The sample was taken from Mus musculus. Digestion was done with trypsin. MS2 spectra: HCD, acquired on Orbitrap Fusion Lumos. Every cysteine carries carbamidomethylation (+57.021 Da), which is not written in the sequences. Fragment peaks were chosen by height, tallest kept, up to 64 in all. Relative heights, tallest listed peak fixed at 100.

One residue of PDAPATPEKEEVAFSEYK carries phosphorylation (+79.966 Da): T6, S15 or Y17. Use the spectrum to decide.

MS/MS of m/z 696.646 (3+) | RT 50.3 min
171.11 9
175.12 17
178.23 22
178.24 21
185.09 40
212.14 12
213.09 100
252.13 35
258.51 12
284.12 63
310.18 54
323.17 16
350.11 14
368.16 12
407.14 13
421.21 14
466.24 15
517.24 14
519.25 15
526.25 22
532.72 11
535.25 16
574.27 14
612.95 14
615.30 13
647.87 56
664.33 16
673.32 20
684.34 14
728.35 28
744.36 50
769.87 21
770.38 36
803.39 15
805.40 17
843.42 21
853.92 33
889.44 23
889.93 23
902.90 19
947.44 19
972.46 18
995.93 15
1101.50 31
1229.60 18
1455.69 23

With the modification at T6, the peptide reads PDAPAT[+79.9663]PEKEEVAFSEYK. There is a fit between y(12) 2+ at 728.35, y(6) at 744.36 and y(9) at 1101.50 and T6, and none between y(12) 2+ at 728.35, y(6) at 744.36 and y(9) at 1101.50 and S15. With the modification on T6 there is a fit to y(2) at 310.18, y(6) at 744.36 and y(9) at 1101.50; with it on Y17 there is not.

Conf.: high, 99%
Peaks accounted for: 310.18 y(2) | 526.25 y(4) | 673.32 y(5) | 744.36 y(6) | 843.42 y(7) | 972.46 y(8) | 1101.50 y(9) | 1229.60 y(10) | 615.30 y(10) 2+ | 1455.69 y(12) | 728.35 y(12) 2+ | 902.90 y(15) 2+ | 995.93 y(17) 2+ | 213.09 b(2) | 284.12 b(3) | 421.21 y(3)-H2O | 769.87 y(13)-H3PO4 2+ | 805.40 y(14)-H3PO4 2+ | 853.92 y(15)-H3PO4 2+ | 535.25 b(6)-H3PO4 | 889.44 b(9)-H3PO4 | 574.27 b(11)-H3PO4 2+ | 185.09 a(2) | 171.11 internal VA | 350.11 internal PAT[+79.9663]